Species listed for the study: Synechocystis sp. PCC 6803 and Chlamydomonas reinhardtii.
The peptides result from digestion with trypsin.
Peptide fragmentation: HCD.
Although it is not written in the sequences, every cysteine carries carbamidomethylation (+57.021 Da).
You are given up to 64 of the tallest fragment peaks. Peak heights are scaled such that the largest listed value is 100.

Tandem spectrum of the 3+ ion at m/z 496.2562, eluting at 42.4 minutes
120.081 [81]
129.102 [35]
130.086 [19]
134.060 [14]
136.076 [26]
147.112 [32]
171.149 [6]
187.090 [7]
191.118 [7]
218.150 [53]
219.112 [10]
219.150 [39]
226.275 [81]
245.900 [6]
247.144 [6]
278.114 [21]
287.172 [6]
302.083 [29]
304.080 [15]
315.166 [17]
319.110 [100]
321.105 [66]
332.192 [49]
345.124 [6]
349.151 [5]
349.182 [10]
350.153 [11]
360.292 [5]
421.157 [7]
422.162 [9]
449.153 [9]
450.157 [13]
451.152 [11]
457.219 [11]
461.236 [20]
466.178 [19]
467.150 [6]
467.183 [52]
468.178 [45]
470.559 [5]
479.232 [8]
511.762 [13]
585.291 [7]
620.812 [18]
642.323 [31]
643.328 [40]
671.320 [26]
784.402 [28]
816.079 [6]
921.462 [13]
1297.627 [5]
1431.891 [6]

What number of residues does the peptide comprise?
13 residues long.

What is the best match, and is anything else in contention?
VFAFTHLNAHSSR [99%]

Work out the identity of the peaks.
- immonium F, 120.08
- a2, 219.15
- b2, 247.14
- y3, 349.18
- int(AFTH), 457.22
- y8^2, 461.24
- y9^2, 511.76
- y10^2, 585.29
- y11^2, 620.81
- y6, 671.32
- y7, 784.40
- y8, 921.46

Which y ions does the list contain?
y3, y6, y7, y8, y9, y10 and y11.

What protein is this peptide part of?
Kinesin motor domain-containing protein (CHLRE_13g588600v5, A0A2K3D0X3, Chlamydomonas reinhardtii), residues 206 to 218.

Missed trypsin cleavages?
None were missed.

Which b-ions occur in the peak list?
b2.